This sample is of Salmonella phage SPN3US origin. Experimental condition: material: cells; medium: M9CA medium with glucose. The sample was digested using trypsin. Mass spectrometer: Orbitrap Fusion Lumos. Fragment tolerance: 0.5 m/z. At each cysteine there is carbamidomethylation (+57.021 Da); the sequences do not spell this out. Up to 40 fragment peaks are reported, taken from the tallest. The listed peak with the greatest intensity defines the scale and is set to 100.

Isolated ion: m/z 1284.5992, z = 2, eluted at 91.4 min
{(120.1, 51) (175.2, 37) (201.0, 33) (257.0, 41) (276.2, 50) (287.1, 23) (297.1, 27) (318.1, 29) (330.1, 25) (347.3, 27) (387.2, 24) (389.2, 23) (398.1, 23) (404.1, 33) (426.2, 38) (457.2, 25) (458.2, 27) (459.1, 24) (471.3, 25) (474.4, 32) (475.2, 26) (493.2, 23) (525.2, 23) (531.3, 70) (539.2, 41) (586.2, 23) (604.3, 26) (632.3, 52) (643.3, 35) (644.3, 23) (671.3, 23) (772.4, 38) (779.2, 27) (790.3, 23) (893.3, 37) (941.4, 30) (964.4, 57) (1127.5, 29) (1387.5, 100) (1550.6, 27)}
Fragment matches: imm. F 120.1, y1 175.2, b2 201.0, y2 276.2, b3-H2O 330.1, y4-NH3 457.2, b4-H2O 458.2, y4 474.4, y5 531.3, b5-H2O 586.2, b5 604.3, y6 632.3, b6-H2O 772.4, y7 779.2, b6 790.3, y8 893.3, y9 964.4, y10 1127.5, y12 1387.5, y13 1550.6
Sequence: EAFQQWLDYPYYANFTGPTTR, 99%
Chemical formula: C121H162N28O35
Mass error: +3.2 ppm
Explained intensity: 58%
Bonds covered: 14 of 20
Order not shown by the fragments: E1-A2, F3-Q5, L7-D8, P10-Y11, P18-T19